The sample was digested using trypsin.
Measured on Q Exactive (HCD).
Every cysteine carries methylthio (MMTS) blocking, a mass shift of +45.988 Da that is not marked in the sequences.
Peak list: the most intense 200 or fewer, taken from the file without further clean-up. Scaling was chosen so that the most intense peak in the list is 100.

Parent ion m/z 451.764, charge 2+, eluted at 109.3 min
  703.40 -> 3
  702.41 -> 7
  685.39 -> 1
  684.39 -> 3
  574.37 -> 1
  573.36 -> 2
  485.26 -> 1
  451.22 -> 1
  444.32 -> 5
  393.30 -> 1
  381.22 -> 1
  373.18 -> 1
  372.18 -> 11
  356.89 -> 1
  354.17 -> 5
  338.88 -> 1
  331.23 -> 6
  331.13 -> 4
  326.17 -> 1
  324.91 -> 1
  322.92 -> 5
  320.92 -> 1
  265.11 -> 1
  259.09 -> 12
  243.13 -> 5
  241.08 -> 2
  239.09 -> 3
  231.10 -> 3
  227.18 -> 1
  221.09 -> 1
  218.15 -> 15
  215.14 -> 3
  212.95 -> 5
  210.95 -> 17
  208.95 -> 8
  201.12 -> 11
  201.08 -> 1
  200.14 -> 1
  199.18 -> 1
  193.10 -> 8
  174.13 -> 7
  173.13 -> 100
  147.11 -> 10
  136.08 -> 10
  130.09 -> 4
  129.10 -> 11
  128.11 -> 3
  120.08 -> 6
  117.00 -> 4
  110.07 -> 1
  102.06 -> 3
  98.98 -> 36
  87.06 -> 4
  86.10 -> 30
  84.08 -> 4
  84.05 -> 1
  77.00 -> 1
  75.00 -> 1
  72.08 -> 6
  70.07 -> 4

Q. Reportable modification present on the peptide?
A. Nope.

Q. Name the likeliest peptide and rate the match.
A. SLEELLAK - 99%

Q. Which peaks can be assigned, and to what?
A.
imm(E-H2O): 84.05
imm(K-NH3): 84.08
imm(L/I): 86.10
imm(E): 102.06
y_1-H2O: 129.10
y_1-NH3: 130.09
y_1: 147.11
a_2: 173.13
a_2 M+1: 174.13
LL-CO internal: 199.18
y_2-H2O: 200.14
b_2: 201.12
LE-CO internal: 215.14
y_2: 218.15
LL internal: 227.18
EE-CO internal: 231.10
EE-H2O internal: 241.08
LE internal: 243.13
EE internal: 259.09
y_3: 331.23
LEE-H2O internal: 354.17
LEE internal: 372.18
LEE internal M+1: 373.18
y_4: 444.32
LEEL internal: 485.26
y_5: 573.36
y_6-H2O: 684.39
y_6-H2O M+1: 685.39
y_6: 702.41

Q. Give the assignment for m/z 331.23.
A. It is y_3 at m/z 331.23: the last 3 residues (LAK), charge 1+.

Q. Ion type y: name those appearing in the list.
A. y1, y2, y3, y4, y5 and y6.

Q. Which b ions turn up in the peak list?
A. b2.

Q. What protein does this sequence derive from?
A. Probable ATP-dependent RNA helicase DDX23 (DDX23, Q9BUQ8), residues 143 to 150.